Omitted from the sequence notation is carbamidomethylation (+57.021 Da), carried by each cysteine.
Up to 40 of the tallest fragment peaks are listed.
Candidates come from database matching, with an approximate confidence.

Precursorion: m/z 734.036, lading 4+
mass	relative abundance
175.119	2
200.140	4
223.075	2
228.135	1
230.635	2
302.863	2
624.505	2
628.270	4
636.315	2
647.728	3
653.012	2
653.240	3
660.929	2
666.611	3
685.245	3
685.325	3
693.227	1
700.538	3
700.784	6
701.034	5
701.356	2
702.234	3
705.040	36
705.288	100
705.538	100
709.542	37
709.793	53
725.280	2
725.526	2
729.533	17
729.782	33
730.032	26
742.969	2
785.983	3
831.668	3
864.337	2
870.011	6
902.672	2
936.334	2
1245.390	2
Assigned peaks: 175.12 is y1; 200.14 is a2; 228.14 is b2; 230.64 is y3^2; 660.93 is y15^3; 709.54 is parent-H3PO4^4; 709.79 is parent-H3PO4^4 isotope; 729.53 is parent-H2O^4; 729.78 is parent-NH3^4; 730.03 is parent-NH3^4 isotope; 864.34 is y20^3; 902.67 is y21^3; 936.33 is b8-NH3
Best hit: QVDHENDDADREDEEHS[+79.9663]QEDRER - 60%
Observed mass: 2932.115 Da

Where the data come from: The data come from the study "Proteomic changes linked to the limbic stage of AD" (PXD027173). Biological source: Homo sapiens. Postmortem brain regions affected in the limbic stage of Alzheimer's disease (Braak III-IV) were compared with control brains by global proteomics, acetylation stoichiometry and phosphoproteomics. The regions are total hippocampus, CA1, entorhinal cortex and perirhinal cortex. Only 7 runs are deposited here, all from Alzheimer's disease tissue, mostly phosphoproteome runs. Sample details: material: brain tissue, entorhinal cortex; clinical group: Alzheimer's disease (Braak stage III-IV); extract: Fe(III)-IMAC phosphopeptide enrichment. Proteins were proteolysed with trypsin. Setup: Q Exactive HF, HCD.